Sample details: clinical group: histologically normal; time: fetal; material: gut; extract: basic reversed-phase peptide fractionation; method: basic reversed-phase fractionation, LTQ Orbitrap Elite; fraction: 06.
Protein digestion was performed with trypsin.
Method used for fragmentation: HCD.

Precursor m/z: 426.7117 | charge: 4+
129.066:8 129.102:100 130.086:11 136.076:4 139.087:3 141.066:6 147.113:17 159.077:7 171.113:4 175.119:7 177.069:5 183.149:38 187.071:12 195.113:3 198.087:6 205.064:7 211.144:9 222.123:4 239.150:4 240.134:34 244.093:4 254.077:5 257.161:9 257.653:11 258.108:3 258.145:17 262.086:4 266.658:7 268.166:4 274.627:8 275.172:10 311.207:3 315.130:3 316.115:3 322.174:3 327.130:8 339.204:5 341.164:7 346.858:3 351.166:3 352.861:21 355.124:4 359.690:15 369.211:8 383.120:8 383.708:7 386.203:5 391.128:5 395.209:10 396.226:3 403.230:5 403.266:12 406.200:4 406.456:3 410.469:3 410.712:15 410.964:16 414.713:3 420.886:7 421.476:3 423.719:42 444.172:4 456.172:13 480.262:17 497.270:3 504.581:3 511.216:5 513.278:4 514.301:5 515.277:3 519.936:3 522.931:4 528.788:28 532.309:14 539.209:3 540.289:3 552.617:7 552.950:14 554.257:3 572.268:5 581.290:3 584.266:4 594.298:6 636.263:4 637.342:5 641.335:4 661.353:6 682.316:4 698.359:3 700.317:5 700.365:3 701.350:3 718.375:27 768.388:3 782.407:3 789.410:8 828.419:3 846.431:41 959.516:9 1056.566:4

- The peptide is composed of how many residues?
  It has 16 residues.

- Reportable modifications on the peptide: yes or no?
  Yes. On the peptide: oxidation on M1.

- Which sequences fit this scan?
  M[+15.9949]GGEEKPIGAGEEKQK
Chance of being right: 99%

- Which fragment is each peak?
  129.07 = int GA; 129.10 = y1-H2O; 130.09 = y1-NH3; 141.07 = b2-CH4SO; 147.11 = y1; 159.08 = int GE-CO; 171.11 = int IG; 177.07 = a2; 183.15 = int PI-CO; 187.07 = int GE; 198.09 = b3-CH4SO; 205.06 = b2; 211.14 = int PI; 244.09 = int GGE; 257.16 = y2-H2O; 257.65 = y4-H2O²⁺; 258.11 = int AGE; 258.15 = y2-NH3; 262.09 = b3; 266.66 = y4²⁺; 268.17 = int PIG; 275.17 = y2; 315.13 = int GAGE; 316.12 = int GEE; 322.17 = y5-H2O²⁺; 327.13 = b4-CH4SO; 339.20 = int PIGA; 352.86 = y10³⁺; 359.69 = y6²⁺; 386.20 = y7-H2O²⁺; 391.13 = b4; 395.21 = y7²⁺; 396.23 = int PIGAG; 403.27 = y3; 410.71 = precursor-CH4SO⁴⁺; 410.96 = precursor-CH4SO⁴⁺ iso1; 414.71 = y8-H2O²⁺; 423.72 = y8²⁺; 456.17 = b5-CH4SO; 480.26 = y9²⁺; 514.30 = y4-H2O; 515.28 = y4-NH3; 528.79 = y10²⁺; 532.31 = y4; 584.27 = b6-CH4SO; 661.35 = y5; 700.37 = y6-H2O; 701.35 = y6-NH3; 718.38 = y6; 789.41 = y7; 828.42 = y8-H2O; 846.43 = y8; 959.52 = y9; 1056.57 = y10

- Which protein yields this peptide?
  Threonine--tRNA ligase 1, cytoplasmic (TARS1, P26639), residues 13 to 28.